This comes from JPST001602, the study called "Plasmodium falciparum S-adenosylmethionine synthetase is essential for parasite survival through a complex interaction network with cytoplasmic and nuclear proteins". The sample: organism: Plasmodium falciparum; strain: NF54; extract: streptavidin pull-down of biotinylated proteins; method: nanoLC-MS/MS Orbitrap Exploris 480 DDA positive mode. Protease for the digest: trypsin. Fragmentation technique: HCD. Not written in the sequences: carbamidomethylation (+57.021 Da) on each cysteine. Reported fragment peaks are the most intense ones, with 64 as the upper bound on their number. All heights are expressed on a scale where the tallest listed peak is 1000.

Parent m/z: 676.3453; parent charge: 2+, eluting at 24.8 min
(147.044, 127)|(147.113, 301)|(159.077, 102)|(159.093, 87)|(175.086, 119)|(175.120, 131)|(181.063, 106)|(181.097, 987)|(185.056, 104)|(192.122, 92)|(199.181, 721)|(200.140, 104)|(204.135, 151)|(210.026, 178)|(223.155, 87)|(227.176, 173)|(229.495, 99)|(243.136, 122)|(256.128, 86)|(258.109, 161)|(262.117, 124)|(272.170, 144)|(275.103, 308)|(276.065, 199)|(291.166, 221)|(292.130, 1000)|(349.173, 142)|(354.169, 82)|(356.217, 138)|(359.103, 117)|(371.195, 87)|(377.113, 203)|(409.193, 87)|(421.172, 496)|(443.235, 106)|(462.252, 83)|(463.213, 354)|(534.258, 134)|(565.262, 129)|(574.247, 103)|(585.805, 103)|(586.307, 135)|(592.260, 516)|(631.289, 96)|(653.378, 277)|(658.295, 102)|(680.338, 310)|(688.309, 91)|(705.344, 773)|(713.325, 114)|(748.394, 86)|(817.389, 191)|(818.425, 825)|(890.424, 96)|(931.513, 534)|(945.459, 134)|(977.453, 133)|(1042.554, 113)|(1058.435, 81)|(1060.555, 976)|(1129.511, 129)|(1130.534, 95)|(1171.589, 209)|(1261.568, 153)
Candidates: {"YQELIIENSDK": "99%"}
Modifications: none | Molecular formula: C59H94N14O22 | Precursor error: +6.9 ppm | Bonds covered: 8 of 10 | Measured neutral mass: 1350.676 Da | Order not shown by the fragments: Y1-Q2, S9-D10
Peak labels: {"y1": 147.113, "internal-LI-CO": 199.181, "internal-LI": 227.176, "internal-EL": 243.136, "internal-QE": 258.109, "b2-NH3": 275.103, "b2": 292.130, "y3": 349.173, "internal-ELI": 356.217, "internal-QEL": 371.195, "b3": 421.172, "y4": 463.213, "b4": 534.258, "y5-H2O": 574.247, "y10-H2O^2": 585.805, "y10-H2O^2+i": 586.307, "y5": 592.260, "y6": 705.344, "y7": 818.425, "y8": 931.513, "y9-H2O": 1042.554, "y9": 1060.555, "y10-NH3": 1171.589}